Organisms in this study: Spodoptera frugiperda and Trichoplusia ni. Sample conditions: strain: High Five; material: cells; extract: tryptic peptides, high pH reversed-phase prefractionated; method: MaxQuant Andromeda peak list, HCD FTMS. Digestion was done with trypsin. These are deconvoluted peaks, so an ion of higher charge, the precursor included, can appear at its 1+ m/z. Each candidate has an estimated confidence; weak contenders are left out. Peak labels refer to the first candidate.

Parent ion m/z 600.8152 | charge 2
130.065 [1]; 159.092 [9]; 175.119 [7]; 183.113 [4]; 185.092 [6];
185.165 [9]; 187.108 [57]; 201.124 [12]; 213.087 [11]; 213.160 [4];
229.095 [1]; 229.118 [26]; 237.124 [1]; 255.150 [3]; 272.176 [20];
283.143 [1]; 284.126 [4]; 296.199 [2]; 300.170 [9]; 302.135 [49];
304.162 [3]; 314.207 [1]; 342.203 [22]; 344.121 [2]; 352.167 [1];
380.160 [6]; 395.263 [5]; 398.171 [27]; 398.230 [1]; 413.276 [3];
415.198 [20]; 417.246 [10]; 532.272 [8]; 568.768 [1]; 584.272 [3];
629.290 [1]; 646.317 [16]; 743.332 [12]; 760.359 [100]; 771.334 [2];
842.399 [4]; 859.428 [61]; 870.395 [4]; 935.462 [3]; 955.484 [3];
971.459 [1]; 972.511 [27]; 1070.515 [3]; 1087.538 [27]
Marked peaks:
y1 +R	175.119
y2 +E	304.162
y3 +I	417.246
y4 +D	532.272
y5 +N	646.317
y6 +N	760.359
y7 +V	859.428
y8 +L	972.511
y9 +D	1087.538
b2 +LD	229.118
b3 +L	342.203
y5-NH3	629.290
y6-NH3	743.332
y7-NH3	842.399
y8-NH3	955.484
y9-NH3	1070.515
a2	201.124
a3	314.207
LV-CO internal	185.165
LV internal	213.160
NN internal	229.095
NND internal	344.121
First choice: LDLVNNDIER
Chance of being right: 99%
Modifications: none; Molecular formula: C50H85N15O19; Theoretical neutral mass: 1199.6146 Da; Mass error: +1.0 ppm; Share of listed intensity explained: 58%; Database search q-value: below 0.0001; Protein match: Isoleucine--tRNA ligase, cytoplasmic (LOC113503469, A0A7E5WKN8); Residues: 805-814; Species: Trichoplusia ni; Residues the ladder does not order: none